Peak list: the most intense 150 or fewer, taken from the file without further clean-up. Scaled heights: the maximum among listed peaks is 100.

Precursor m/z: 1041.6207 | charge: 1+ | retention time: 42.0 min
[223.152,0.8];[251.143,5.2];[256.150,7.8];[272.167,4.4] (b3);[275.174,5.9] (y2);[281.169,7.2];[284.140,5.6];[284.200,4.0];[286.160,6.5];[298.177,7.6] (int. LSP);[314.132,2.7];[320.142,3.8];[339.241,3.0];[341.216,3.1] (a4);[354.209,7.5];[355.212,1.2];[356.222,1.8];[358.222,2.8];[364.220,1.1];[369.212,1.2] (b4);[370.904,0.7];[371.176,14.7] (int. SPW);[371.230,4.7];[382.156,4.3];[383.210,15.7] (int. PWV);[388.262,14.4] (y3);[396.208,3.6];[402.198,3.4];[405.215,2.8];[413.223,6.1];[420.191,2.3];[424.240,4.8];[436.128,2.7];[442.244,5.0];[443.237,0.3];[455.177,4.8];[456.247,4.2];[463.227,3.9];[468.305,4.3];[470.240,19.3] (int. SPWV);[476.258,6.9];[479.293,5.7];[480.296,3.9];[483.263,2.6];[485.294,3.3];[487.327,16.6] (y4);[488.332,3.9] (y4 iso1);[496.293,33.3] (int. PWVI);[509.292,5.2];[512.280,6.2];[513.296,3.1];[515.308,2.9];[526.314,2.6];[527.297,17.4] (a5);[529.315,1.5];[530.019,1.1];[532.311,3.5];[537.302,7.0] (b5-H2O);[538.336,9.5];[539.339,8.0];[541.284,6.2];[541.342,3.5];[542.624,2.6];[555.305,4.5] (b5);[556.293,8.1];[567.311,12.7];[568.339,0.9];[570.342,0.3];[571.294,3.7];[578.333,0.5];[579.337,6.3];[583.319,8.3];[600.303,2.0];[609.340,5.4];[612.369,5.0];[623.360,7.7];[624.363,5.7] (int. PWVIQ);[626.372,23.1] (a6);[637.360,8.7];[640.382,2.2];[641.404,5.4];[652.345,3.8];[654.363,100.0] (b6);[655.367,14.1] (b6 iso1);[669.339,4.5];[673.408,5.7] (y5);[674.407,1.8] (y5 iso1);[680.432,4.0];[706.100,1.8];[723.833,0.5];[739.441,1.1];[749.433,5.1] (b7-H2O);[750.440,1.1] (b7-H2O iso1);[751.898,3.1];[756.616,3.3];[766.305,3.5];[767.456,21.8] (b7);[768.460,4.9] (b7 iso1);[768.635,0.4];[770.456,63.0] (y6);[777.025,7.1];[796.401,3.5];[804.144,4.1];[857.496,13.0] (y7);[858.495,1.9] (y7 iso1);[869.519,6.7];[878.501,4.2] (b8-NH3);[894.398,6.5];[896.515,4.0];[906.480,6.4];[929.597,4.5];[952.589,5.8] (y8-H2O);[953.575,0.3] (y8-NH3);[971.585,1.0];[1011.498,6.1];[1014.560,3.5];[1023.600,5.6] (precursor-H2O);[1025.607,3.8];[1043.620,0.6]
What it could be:
  ALSPWVIQK | 0.99
Chemical formula: C50H80N12O12 | Calculated monoisotopic mass: 1040.6019 Da | Share of listed intensity explained: 55% | Measured neutral mass: 1040.613 Da

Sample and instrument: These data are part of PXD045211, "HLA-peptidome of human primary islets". Sample: Homo sapiens. Sample conditions: material: pancreatic islets; clinical group: non-diabetic donor; treatment: none (untreated); extract: HLA class I-bound peptides (W6/32 immunoprecipitation). Undigested sample; no protease applied. Instrument: timsTOF SCP.